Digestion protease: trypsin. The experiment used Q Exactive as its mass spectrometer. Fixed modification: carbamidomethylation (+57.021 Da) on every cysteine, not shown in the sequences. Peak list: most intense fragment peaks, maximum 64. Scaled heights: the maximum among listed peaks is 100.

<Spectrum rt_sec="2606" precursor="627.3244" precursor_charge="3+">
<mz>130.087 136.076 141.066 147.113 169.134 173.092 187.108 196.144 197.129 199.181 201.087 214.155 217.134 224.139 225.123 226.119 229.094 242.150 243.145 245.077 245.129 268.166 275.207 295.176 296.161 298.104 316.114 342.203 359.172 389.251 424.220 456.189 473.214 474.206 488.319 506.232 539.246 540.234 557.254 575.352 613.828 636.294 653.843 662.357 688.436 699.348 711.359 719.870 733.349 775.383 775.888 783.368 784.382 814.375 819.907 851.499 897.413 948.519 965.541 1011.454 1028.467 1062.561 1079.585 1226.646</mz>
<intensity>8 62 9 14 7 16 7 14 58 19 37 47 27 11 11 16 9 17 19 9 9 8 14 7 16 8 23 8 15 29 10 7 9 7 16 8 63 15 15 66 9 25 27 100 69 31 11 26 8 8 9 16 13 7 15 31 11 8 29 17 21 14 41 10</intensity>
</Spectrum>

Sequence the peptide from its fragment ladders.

For the precursor at m/z 627.3244 in charge state 3+, the neutral mass is 1878.951 Da.

y series, reading in from the C-terminus, initial value water plus a proton (19.018):
y1 147.113: +128.095 = K
y2 275.207: +128.094 = K
y3 389.251: +114.044 = N
y4 488.319: +99.068 = V
y5 575.352: +87.033 = S
y6 688.436: +113.084 = L/I
y7 851.499: +163.063 = Y
y8 965.541: +114.042 = N
y9 1079.585: +114.044 = N
y10 1226.646: +147.061 = F
MH+ - last y ion: 653.31 = a gap that this step does not resolve

From the N-terminus, the b series, with one proton (1.007) as its origin:
b2 242.150: +241.143 = a gap that could be L/I + Q
b ion 557.254: +315.104 = a gap that could be E + W

Between the cleavages of b 557.254 and y 1226.646, by the precursor mass: 97.07 = P

Combined: [241.143][315.104]PFNNYLSVNKK. These steps give only the mass of each gap. Read L as L or I.

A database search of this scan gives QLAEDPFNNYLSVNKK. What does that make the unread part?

241.143: QL, 241.143 by calculation
315.104: AED, 315.107 by calculation
Peptide mass: 1878.948 Da (calculated).

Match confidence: high, 99%
Peak assignments:
130.087 → y1-NH3
136.076 → imm Y
147.113 → y1
173.092 → internal-AE-CO
187.108 → internal-SV
201.087 → internal-AE
214.155 → a2
217.134 → internal-PF-CO
224.139 → b2-H2O
225.123 → b2-NH3
229.094 → internal-NN
242.150 → b2
243.145 → internal-NK
245.077 → internal-ED
245.129 → internal-PF
275.207 → y2
295.176 → b3-H2O
296.161 → b3-NH3
298.104 → internal-AED-H2O
316.114 → internal-AED
359.172 → internal-PFN
389.251 → y3
424.220 → b4-H2O
473.214 → internal-PFNN
488.319 → y4
539.246 → b5-H2O
540.234 → b5-NH3
557.254 → b5
575.352 → y5
613.828 → y10++
636.294 → b6-H2O
653.843 → y11-NH3++
662.357 → y11++
688.436 → y6
711.359 → y12-NH3++
719.870 → y12++
775.383 → y13-H2O++
775.888 → y13-H2O++ 13C
783.368 → b7-H2O
784.382 → b7-H2O 13C
819.907 → y14++
851.499 → y7
897.413 → b8-H2O
948.519 → y8-NH3
965.541 → y8
1011.454 → b9-H2O
1062.561 → y9-NH3
1079.585 → y9
1226.646 → y10